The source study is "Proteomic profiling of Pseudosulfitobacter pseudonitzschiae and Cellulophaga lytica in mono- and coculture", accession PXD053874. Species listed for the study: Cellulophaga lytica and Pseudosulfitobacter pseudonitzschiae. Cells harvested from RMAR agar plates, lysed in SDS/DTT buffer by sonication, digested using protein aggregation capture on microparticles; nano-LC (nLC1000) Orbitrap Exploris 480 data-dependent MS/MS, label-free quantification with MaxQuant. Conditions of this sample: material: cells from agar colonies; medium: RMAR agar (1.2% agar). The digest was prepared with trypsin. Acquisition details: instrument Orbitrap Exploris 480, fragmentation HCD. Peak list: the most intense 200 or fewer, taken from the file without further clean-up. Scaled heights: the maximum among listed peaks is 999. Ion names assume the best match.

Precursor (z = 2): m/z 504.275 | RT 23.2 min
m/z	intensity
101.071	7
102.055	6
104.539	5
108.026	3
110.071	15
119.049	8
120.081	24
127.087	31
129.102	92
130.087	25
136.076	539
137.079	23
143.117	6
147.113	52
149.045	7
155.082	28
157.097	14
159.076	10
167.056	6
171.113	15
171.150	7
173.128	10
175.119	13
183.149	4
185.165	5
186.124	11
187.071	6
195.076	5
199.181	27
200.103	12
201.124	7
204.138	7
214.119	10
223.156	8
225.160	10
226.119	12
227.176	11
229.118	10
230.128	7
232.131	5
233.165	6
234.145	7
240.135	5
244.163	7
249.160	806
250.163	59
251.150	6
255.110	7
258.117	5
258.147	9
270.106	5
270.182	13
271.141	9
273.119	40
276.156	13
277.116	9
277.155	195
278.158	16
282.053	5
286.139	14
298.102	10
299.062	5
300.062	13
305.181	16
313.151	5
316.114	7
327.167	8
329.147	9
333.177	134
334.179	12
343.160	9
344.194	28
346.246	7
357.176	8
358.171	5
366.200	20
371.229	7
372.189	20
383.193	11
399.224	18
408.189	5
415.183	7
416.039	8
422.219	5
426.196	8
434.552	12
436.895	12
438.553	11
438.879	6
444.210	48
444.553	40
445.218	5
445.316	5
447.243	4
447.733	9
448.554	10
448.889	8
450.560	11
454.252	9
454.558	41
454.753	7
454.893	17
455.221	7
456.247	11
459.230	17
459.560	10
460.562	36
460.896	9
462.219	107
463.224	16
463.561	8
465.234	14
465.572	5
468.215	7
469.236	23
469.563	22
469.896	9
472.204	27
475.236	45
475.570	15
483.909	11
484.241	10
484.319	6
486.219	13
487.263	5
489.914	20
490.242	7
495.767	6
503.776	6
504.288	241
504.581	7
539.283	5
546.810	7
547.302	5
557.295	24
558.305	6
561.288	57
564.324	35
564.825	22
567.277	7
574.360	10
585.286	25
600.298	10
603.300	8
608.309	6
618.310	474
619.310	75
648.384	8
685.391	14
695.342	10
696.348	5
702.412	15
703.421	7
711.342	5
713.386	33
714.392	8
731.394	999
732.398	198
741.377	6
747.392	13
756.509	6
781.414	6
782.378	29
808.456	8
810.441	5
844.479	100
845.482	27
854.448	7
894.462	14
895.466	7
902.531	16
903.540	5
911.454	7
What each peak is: y1 at 147.113, y2 at 276.156, y3 at 333.177, y4 at 462.219, y5 at 561.288, y6 at 618.310, y7 at 731.394, y7^2 at 366.200, y8 at 844.479, b2 at 277.155, y1-H2O at 129.102, y1-NH3 at 130.087, y2-H2O at 258.147, y4-H2O at 444.210, y6-H2O at 600.298, y7-H2O at 713.386, a2 at 249.160, IG-CO internal at 143.117, GV internal at 157.097, EG-CO internal at 159.076, IG internal at 171.113, EG internal at 187.071, II-CO internal at 199.181, VE-CO internal at 201.124, II internal at 227.176, VE internal at 229.118, IGV internal at 270.182, GVE internal at 286.139, EGE-H2O internal at 298.102, EGE internal at 316.114, GVEG internal at 343.160, IGVE internal at 399.224, VEGE internal at 415.183, imm. E at 102.055, imm. Y at 136.076, imm. Y iso1 at 137.079, a2 iso1 at 250.163, b2 iso1 at 278.158, y3 iso1 at 334.179, y4 iso1 at 463.224, y6 iso1 at 619.310, y7-H2O iso1 at 714.392, y7 iso1 at 732.398, y8 iso1 at 845.482
First choice: YIIGVEGEK
Est. probability: 99%
Modifications: none; Elemental formula: C46H74N10O15; Monoisotopic mass: 1006.5335 Da; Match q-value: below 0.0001; From protein: Carbohydrate binding family 6 (Celly_3114, F0RDX6); Residues: 1218-1226; Protein's organism: Cellulophaga lytica; Neutral mass: 1006.535 Da; Order not fixed by the main ion series: none